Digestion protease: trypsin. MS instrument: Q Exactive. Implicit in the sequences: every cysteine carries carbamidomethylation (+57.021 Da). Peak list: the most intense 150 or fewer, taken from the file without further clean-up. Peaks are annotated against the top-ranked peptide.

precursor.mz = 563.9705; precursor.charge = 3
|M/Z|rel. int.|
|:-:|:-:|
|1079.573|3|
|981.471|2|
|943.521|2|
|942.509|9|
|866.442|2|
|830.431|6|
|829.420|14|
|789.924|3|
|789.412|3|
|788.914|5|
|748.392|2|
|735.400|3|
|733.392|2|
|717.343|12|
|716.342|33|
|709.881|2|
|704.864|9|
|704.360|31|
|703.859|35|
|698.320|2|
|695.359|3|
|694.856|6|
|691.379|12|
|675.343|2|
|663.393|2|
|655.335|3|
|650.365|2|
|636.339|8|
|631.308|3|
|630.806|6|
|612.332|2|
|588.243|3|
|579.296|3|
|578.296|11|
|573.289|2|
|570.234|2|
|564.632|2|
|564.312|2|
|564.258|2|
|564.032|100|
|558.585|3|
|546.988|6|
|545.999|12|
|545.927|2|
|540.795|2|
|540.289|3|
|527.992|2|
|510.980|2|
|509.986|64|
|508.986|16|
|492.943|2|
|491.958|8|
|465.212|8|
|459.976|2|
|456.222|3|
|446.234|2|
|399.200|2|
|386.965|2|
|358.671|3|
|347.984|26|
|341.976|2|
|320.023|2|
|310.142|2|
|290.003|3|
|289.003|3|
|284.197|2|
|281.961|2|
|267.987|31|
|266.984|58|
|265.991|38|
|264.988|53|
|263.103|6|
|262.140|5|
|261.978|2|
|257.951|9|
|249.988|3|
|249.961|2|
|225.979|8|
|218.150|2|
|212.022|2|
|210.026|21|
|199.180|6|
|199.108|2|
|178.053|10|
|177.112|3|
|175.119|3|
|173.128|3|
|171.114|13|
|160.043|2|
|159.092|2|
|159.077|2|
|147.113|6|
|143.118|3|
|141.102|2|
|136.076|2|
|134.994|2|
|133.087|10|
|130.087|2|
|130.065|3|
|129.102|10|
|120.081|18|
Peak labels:
* 147.11 = y1 +K
* 262.14 = y2 +D
* 399.20 = y3 +H
* 456.22 = y4 +G
* 310.14 = y5++ +Y
* 716.34 = y6 +P
* 358.67 = y6++
* 829.42 = y7 +L
* 942.51 = y8 +L
* 1079.57 = y9 +H
* 540.29 = y9++
* 655.34 = y11++ +TE
* 703.86 = y12++ +P
* 788.91 = y14++ +GI
* 171.11 = b2 +IG
* 284.20 = b3 +I
* 748.39 = b7
* 129.10 = y1-H2O
* 130.09 = y1-NH3
* 698.32 = y6-H2O
* 694.86 = y12-H2O++
* 143.12 = a2
* 465.21 = int. PTEH
* 570.23 = int. PYGHD
* 578.30 = int. PTEHL
* 691.38 = int. PTEHLL
* 136.08 = Imm-Y
* 540.80 = y9++ isotope
* 579.30 = int. PTEHL isotope
* 695.36 = y12-H2O++ isotope
* 704.36 = y12++ isotope
* 704.86 = y12++ 2nd isotope
* 717.34 = y6 isotope
* 789.41 = y14++ isotope
* 830.43 = y7 isotope
Ranked matches:
- IGIPTEHLLPYGHDK - confident
Modified residues: none | Elemental formula: C78H120N20O22 | Monoisotopic mass: 1688.8886 Da | Explained intensity: 31% | Observed mass: 1688.890 Da | Stretches of unproven order: T5-E6